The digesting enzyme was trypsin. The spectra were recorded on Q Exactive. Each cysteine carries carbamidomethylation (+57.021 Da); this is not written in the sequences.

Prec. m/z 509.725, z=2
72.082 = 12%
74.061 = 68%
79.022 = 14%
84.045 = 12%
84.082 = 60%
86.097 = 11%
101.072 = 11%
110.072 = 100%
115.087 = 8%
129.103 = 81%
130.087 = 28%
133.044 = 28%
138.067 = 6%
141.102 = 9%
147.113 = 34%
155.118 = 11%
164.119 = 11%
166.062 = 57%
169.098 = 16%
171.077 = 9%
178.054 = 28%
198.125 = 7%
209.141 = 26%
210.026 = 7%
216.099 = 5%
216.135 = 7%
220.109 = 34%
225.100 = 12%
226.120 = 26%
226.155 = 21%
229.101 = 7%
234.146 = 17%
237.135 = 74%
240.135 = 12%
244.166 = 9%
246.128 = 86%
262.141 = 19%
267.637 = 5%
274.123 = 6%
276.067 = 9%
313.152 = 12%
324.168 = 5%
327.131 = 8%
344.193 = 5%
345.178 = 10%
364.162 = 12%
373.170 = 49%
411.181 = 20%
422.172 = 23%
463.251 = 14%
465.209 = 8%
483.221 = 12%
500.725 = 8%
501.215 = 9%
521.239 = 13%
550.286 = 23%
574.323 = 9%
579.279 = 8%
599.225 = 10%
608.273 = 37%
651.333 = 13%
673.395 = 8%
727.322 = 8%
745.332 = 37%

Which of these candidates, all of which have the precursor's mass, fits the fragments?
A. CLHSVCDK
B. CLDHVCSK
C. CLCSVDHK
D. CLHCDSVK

CLHSVCDK (A). Matched b and y ion counts: 9 for A, 5 for B, 4 for C and 6 for D.

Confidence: almost certain
Peaks accounted for:
72.082: V immonium
84.082: K-NH3 immonium
86.097: L/I immonium
110.072: H immonium
129.103: y1-H2O
130.087: y1-NH3
133.044: a1
147.113: y1
225.100: internal HS
246.128: a2
262.141: y2
274.123: b2
276.067: internal CD
324.168: internal HSV
364.162: y6-H2O++
373.170: y6++
411.181: b3
422.172: y3
500.725: precursor-H2O++
501.215: precursor-NH3++
521.239: y4
608.273: y5
727.322: y6-H2O
745.332: y6